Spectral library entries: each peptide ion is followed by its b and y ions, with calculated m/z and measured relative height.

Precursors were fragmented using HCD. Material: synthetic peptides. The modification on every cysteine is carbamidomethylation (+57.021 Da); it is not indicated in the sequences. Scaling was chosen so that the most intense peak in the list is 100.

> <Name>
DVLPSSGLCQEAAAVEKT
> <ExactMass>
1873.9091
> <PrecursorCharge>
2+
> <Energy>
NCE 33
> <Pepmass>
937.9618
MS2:
120.07 (2) [y1+]
215.10 (100) [b2+]
248.16 (39) [y2+]
328.19 (15) [b3+]
377.20 (28) [y3+]
425.24 (2) [b4+]
476.27 (17) [y4+]
512.27 (6) [b5+]
547.31 (24) [y5+]
553.76 (2) [y10++]
618.35 (14) [y6+]
689.38 (13) [y7+]
769.41 (4) [b8+]
774.37 (81) [y15++]
818.43 (11) [y8+]
830.91 (9) [y16++]
880.45 (2) [y17++]
946.48 (10) [y9+]
1106.51 (24) [y10+]
1219.60 (5) [y11+]
1276.62 (12) [y12+]
1363.65 (10) [y13+]
1450.68 (6) [y14+]
1547.74 (10) [y15+]

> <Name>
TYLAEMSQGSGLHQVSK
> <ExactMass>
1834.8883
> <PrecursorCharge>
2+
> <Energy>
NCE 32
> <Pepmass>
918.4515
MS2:
234.14 (24) [y2+]
265.12 (100) [b2+]
333.21 (11) [y3+]
378.20 (55) [b3+]
449.24 (21) [b4+]
461.27 (16) [y4+]
578.28 (12) [b5+]
598.33 (35) [y5+]
629.81 (21) [y12++]
729.85 (14) [y14++]
786.40 (18) [y15++]
855.47 (16) [y8+]
912.49 (51) [y9+]
1127.58 (60) [y11+]
1258.62 (57) [y12+]
1387.66 (37) [y13+]
1458.70 (37) [y14+]
1503.69 (11) [b14+]
1571.78 (13) [y15+]

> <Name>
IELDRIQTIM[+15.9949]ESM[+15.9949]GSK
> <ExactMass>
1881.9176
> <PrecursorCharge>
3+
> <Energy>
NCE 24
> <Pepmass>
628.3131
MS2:
147.11 (5) [y1+]
243.13 (31) [b2+]
401.16 (3) [y7++]
434.75 (3) [b7++]
457.70 (5) [y8++]
485.27 (5) [b8++]
508.23 (3) [y9++]
525.23 (3) [y5+]
654.28 (5) [y6+]
764.36 (15) [y13++]
801.31 (21) [y7+]
820.90 (100) [y14++]
868.49 (3) [b7+]
885.42 (36) [y15++]
914.40 (5) [y8+]
969.54 (8) [b8+]
1015.44 (5) [y9+]

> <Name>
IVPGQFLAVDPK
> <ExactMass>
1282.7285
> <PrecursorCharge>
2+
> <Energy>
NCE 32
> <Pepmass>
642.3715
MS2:
147.11 (6) [y1+]
213.16 (13) [b2+]
244.17 (100) [y2+]
359.19 (5) [y3+]
395.23 (1) [y7++]
458.26 (3) [y4+]
459.26 (1) [y8++]
529.30 (10) [y5+]
536.30 (41) [y10++]
585.83 (1) [y11++]
642.38 (10) [y6+]
789.45 (11) [y7+]
917.51 (4) [y8+]
974.53 (13) [y9+]
1071.58 (28) [y10+]